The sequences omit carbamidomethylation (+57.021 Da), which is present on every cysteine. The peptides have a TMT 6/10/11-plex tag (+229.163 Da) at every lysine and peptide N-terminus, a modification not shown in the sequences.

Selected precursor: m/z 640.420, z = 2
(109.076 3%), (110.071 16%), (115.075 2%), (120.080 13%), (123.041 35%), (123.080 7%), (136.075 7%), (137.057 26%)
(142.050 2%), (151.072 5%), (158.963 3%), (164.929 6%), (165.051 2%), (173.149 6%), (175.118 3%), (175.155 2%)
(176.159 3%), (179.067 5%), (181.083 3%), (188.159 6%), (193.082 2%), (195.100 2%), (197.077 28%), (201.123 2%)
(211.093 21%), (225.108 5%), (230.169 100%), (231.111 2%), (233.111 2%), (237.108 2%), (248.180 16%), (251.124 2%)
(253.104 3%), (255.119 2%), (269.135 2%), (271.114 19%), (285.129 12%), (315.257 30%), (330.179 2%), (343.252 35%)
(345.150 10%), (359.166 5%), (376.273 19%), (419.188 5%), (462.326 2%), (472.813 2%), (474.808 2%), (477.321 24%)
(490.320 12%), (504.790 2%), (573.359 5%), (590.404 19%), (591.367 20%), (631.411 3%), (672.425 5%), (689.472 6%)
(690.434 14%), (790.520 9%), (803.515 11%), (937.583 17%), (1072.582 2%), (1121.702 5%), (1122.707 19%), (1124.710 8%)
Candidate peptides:
- IFTVITK: 99%
Chemical formula: C56[13C]8H108N10[15N]2O14
Calculated monoisotopic mass: 1278.8317 Da
Bond coverage: 6 of 6
Species: Mus musculus
Neutral mass: 1278.825 Da
Explained peaks:
y1 376.273
y2 477.321
y3 590.404
y4 689.472
y5 790.520
y6 937.583
b1 343.252
b2 490.320
b3 591.367
b4 690.434
b5 803.515
b3-H2O 573.359
b4-H2O 672.425
a1 315.257
a2 462.326
prec-H2O++ 631.411
Imm-F 120.080
whole tag 230.169

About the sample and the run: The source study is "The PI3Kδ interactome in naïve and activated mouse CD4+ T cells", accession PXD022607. The sample was obtained from Mus musculus. Sample details: material: CD4+ T cell blasts; extract: streptavidin affinity purification; mixed: p110δ-AviTag vs control pull-down, unstimulated vs TCR-stimulated. The digest was prepared with trypsin. Precursors were fragmented using HCD; instrument: Q Exactive Plus.